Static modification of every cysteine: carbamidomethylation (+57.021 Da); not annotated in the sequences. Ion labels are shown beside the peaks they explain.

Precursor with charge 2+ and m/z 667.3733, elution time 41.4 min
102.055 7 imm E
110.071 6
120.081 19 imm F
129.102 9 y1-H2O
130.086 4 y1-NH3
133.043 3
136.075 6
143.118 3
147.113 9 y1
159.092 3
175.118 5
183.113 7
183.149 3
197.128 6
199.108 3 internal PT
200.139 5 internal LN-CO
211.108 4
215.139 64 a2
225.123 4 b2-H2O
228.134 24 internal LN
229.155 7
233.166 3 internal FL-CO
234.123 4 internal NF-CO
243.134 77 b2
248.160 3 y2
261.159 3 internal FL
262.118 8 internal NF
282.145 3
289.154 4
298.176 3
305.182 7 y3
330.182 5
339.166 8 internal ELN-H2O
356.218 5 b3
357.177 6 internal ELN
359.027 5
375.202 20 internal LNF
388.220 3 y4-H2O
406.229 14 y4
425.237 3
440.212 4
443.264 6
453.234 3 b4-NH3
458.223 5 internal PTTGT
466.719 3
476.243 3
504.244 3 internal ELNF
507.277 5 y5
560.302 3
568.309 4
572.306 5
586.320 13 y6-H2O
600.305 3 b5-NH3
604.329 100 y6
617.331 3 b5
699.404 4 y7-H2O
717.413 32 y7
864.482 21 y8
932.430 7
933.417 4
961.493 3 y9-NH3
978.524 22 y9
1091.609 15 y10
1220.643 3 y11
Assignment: LELNFLPTTGTK
Posterior probability: 0.99
Chemical formula: C61H100N14O19
Calculated monoisotopic mass: 1332.7289 Da
Share of listed intensity explained: 82%
Bond coverage: 11 of 11
Protein's organism: Homo sapiens

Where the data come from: The sample material stems from Homo sapiens. Experimental condition: run type: fraction series; strain: MHCC97H; material: cells; health: hepatocellular carcinoma; method: Q Exactive, data-dependent LC-MS/MS. The technique used to fragment the peptides was HCD.